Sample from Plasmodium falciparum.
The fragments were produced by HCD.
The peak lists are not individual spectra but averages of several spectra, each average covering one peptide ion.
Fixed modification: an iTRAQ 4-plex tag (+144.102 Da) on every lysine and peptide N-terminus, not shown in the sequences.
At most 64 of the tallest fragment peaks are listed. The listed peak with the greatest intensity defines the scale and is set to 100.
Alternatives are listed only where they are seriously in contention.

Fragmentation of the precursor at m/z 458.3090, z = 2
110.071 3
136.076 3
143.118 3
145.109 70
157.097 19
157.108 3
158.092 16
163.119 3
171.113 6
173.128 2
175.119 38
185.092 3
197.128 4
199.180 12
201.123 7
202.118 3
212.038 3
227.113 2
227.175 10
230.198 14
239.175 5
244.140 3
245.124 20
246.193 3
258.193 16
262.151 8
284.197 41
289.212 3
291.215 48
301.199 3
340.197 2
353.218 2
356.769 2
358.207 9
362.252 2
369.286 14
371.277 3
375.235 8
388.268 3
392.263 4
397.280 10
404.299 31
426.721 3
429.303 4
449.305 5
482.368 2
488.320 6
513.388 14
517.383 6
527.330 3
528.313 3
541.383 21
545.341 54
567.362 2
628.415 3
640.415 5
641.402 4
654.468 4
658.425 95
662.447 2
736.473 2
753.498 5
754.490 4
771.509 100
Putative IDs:
1. LLGLISR (very high)
Modified residues: only the fixed ones
Formula: C39[13C]3H78N11[15N]O10
Monoisotopic mass: 914.6035 Da
Order not fixed by the main ion series: none
Labelled peaks:
110.071 3 n/a
136.076 3 n/a
143.118 3 int. LG-CO
145.109 70 tag ion
157.097 19 n/a
157.108 3 y1-H2O
158.092 16 y1-NH3
163.119 3 n/a
171.113 6 int. LG
173.128 2 int. IS-CO
175.119 38 y1
185.092 3 n/a
197.128 4 n/a
199.180 12 int. LI-CO
201.123 7 int. IS
202.118 3 n/a
212.038 3 n/a
227.113 2 n/a
227.175 10 int. LI
230.198 14 a1
239.175 5 n/a
244.140 3 y2-H2O
245.124 20 y2-NH3
246.193 3 n/a
258.193 16 b1
262.151 8 y2
284.197 41 int. LGL
289.212 3 n/a
291.215 48 n/a
301.199 3 n/a
340.197 2 n/a
353.218 2 n/a
356.769 2 n/a
358.207 9 y3-NH3
362.252 2 n/a
369.286 14 n/a
371.277 3 b2
375.235 8 y3
388.268 3 n/a
392.263 4 n/a
397.280 10 int. LGLI
404.299 31 n/a
426.721 3 n/a
429.303 4 n/a
449.305 5 p-H2O²⁺
482.368 2 n/a
488.320 6 y4
513.388 14 a4
517.383 6 n/a
527.330 3 y5-H2O
528.313 3 y5-NH3
541.383 21 b4
545.341 54 y5
567.362 2 n/a
628.415 3 n/a
640.415 5 y6-H2O
641.402 4 y6-NH3
654.468 4 b5
658.425 95 y6
662.447 2 n/a
736.473 2 n/a
753.498 5 n/a
754.490 4 n/a
771.509 100 n/a